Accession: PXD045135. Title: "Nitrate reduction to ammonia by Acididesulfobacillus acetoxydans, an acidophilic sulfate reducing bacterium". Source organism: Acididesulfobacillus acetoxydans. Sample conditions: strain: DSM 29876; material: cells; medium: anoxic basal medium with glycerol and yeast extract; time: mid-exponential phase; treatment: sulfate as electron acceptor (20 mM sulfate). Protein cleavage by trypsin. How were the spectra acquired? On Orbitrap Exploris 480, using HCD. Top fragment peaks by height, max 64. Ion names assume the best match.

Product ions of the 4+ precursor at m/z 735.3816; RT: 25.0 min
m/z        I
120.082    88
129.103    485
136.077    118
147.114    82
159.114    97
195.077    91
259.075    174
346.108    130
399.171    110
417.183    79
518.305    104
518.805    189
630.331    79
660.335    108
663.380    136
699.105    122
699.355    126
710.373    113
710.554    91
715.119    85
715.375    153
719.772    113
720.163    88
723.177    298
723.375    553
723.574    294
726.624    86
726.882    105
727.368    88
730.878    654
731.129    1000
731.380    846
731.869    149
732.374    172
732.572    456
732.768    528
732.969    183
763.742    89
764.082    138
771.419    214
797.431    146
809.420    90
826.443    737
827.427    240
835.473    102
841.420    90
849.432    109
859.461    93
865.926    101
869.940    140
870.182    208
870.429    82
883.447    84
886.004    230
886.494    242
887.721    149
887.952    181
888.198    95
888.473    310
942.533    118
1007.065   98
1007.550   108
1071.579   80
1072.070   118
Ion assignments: 147.114 is y1; 663.380 is y11^2; 771.419 is y13^2; 835.473 is y14^2; 886.004 is y15^2; 942.533 is y16^2; 1007.065 is y17^2; 1071.579 is y18^2; 763.742 is y19^3; 797.431 is y20^3; 826.443 is y21^3; 859.461 is y22^3; 888.473 is y23^3; 129.103 is y1-18; 259.075 is b2-17; 346.108 is b3-17; 730.878 is prec-18^4; 731.129 is prec-17^4; 120.082 is imm(F); 731.380 is prec-17^4 isotope; 764.082 is y19^3 isotope
Peptide: QM[Oxidation]SVSTFEEITKSEPERSLTEPLRK (99%)
Formula: C125H208N34O45S
Mass error: +7.5 ppm
Matched intensity: 47%
Bond coverage: 13 of 24
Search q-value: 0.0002
Protein: Large ribosomal subunit protein uL2 (rplB, A0A8S0WLR4)
Residues: 15-39
Taxon: Acididesulfobacillus acetoxydans
Order not fixed by the main ion series: Q1-M2, S13-E14, P15-R24